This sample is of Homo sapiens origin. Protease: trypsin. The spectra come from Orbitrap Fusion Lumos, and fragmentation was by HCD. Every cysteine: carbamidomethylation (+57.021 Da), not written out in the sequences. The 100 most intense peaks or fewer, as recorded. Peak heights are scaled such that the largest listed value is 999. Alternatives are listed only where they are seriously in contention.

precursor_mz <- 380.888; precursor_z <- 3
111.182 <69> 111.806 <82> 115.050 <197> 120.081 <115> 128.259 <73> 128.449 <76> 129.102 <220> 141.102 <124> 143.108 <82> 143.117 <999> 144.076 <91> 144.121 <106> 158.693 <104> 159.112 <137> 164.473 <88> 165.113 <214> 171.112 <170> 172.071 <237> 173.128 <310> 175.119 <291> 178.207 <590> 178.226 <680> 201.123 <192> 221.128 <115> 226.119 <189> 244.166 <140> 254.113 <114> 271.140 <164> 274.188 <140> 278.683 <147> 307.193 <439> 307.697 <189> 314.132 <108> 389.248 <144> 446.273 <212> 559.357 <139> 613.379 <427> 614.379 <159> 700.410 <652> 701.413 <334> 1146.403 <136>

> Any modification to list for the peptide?
Yes, the following: a diglycine remnant of ubiquitin on K8.

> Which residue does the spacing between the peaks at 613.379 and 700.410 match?
The spacing comes out at 87.031. That corresponds to serine (S), residue mass 87.032.

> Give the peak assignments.
  175.119 y1 +R
  274.188 y2 +V
  613.379 y4 +PK[GG]
  307.193 y4²⁺
  700.410 y5 +S
  171.112 b2 +GI
  143.117 a2
  271.140 int NGV
  144.121 a2 13C
  307.697 y4²⁺ 13C
  614.379 y4 13C
  701.413 y5 13C

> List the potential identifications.
GINGVSPK[GG]VR 99%

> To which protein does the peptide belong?
Large ribosomal subunit protein uL30 (RPL7, P18124), residues 97 to 106.

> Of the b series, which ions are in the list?
b2.

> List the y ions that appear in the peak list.
y1, y2, y4 and y5.

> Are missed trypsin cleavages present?
No missed cleavages.